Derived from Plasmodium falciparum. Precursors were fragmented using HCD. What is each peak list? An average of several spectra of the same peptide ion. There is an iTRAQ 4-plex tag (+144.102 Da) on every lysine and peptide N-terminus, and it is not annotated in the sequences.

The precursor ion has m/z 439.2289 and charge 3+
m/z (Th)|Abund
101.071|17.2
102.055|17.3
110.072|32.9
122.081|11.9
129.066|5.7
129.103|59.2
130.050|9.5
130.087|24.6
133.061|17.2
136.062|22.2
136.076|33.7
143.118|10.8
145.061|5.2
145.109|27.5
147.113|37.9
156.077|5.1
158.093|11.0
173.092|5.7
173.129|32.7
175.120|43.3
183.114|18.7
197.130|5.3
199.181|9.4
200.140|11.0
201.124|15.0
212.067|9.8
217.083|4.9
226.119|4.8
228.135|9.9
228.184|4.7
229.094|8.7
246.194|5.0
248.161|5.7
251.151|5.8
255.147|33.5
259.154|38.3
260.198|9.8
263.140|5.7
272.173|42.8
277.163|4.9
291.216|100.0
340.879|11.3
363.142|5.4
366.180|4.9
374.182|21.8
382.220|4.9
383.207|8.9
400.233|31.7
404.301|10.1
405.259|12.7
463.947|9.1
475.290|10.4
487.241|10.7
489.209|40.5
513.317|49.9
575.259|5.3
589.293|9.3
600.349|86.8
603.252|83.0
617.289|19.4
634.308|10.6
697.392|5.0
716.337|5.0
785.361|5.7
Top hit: NDDNLSIQPR, 0.99
Molecular formula: C51[13C]3H90N17[15N]O20; Intensity explained: 52%; Cleavages seen: 9 of 9; Residues whose order the peaks leave open: none
Explained peaks:
mz,ion
600.349,y5
603.252,b4
513.317,y4
175.120,y1
272.173,y2
489.209,b3
259.154,b1
255.147,y2-NH3
173.129,LS-CO internal
400.233,y3
145.109,tag ion
374.182,b2
183.114,LS-H2O internal
101.071,immonium Q
201.124,LS internal
158.093,y1-NH3
200.140,NL-CO internal
228.135,NL internal
383.207,y3-NH3
785.361,b6-H2O
575.259,a4
716.337,b5
382.220,y3-H2O
226.119,QP internal